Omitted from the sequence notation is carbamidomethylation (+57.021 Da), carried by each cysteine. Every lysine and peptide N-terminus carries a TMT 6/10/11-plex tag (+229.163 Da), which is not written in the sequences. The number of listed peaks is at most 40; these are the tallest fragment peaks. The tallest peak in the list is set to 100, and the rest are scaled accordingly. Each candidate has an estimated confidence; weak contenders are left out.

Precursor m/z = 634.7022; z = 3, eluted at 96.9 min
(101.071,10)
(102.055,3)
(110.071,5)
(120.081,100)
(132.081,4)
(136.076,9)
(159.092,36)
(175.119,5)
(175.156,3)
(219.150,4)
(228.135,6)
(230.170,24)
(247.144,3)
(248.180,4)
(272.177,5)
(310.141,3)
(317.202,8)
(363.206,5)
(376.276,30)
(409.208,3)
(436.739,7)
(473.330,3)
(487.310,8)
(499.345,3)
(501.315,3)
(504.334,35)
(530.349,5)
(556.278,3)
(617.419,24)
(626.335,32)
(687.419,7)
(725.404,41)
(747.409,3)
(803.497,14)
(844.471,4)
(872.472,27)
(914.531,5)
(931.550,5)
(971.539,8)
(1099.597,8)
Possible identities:
  SPPDVFVQWLQK | 99%
Modified residues: only the fixed ones; Theoretical neutral mass: 1901.0817 Da; Mass error: +1.6 ppm; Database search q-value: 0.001; Measured neutral mass: 1901.085 Da; Peptide ends: one end was not made by the enzyme
Identified fragments:
* 120.081 = imm F
* 725.404 = b5
* 159.092 = imm W
* 504.334 = y2
* 626.335 = b4
* 376.276 = y1
* 872.472 = b6
* 230.170 = whole tag
* 617.419 = y3
* 803.497 = y4
* 101.071 = imm Q
* 1099.597 = b8
* 487.310 = y2-17
* 971.539 = b7
* 317.202 = b1
* 228.135 = internal-VQ
* 931.550 = y5
* 914.531 = y5-17
* 844.471 = a6
* 219.150 = internal-VF-28
* 409.208 = internal-PPDV
* 310.141 = internal-PPD
* 556.278 = internal-PPDVF
* 247.144 = internal-VF

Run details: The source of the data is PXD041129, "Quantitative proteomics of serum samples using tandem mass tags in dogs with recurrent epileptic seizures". This one is from Canis lupus. Sample details: material: serum. The enzyme used for digestion was trypsin. The data come from Q Exactive.